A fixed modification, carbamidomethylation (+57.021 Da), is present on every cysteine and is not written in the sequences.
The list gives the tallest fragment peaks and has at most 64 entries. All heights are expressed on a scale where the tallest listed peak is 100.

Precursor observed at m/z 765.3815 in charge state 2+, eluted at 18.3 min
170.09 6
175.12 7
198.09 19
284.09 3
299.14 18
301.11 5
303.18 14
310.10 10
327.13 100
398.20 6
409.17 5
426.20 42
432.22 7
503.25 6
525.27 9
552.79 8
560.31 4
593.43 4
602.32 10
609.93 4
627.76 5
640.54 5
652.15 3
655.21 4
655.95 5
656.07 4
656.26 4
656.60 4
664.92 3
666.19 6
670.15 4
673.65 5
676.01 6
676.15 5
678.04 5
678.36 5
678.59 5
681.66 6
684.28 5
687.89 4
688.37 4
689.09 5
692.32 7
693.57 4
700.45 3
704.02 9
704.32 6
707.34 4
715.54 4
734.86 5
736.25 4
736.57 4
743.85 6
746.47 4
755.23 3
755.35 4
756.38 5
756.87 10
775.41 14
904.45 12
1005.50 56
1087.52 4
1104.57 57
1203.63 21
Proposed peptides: {"(+26)-NGEVVTESQKEQR": 0.85}
Precursor error: +0.2 ppm; Bonds covered: 11 of 12; Protein: Peripherin (PRPH, P41219); Order not fixed by the main ion series: N1-G2
Fragment matches:
170.09 6 <a2>
175.12 7 <y1>
198.09 19 <b2>
284.09 3 <unknown>
299.14 18 <a3>
301.11 5 <unknown>
303.18 14 <y2>
310.10 10 <b3-17>
327.13 100 <b3>
398.20 6 <a4>
409.17 5 <b4-17>
426.20 42 <b4>
432.22 7 <y3>
503.25 6 <y8^2+>
525.27 9 <b5>
552.79 8 <y9^2+>
560.31 4 <y4>
593.43 4 <unknown>
602.32 10 <y10^2+>
609.93 4 <unknown>
627.76 5 <unknown>
640.54 5 <unknown>
652.15 3 <unknown>
655.21 4 <unknown>
655.95 5 <unknown>
656.07 4 <unknown>
656.26 4 <unknown>
656.60 4 <unknown>
664.92 3 <unknown>
666.19 6 <unknown>
670.15 4 <unknown>
673.65 5 <unknown>
676.01 6 <unknown>
676.15 5 <unknown>
678.04 5 <unknown>
678.36 5 <unknown>
678.59 5 <unknown>
681.66 6 <unknown>
684.28 5 <unknown>
687.89 4 <unknown>
688.37 4 <y5>
689.09 5 <unknown>
692.32 7 <unknown>
693.57 4 <unknown>
700.45 3 <unknown>
704.02 9 <unknown>
704.32 6 <unknown>
707.34 4 <unknown>
715.54 4 <unknown>
734.86 5 <unknown>
736.25 4 <unknown>
736.57 4 <unknown>
743.85 6 <unknown>
746.47 4 <unknown>
755.23 3 <unknown>
755.35 4 <unknown>
756.38 5 <prec-18^2+>
756.87 10 <prec-17^2+>
775.41 14 <y6>
904.45 12 <y7>
1005.50 56 <y8>
1087.52 4 <unknown>
1104.57 57 <y9>
1203.63 21 <y10>

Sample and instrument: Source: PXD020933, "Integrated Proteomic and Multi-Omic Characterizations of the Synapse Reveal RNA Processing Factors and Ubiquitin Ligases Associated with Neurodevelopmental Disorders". The study's record names Homo sapiens and Mus musculus. Conditions of this sample: strain: hiPSC-derived induced neurons; material: induced neurons; time: 3 weeks; extract: postsynaptic density fraction. Digestion: trypsin. Spectra were acquired by HCD fragmentation; the instrument was Q Exactive.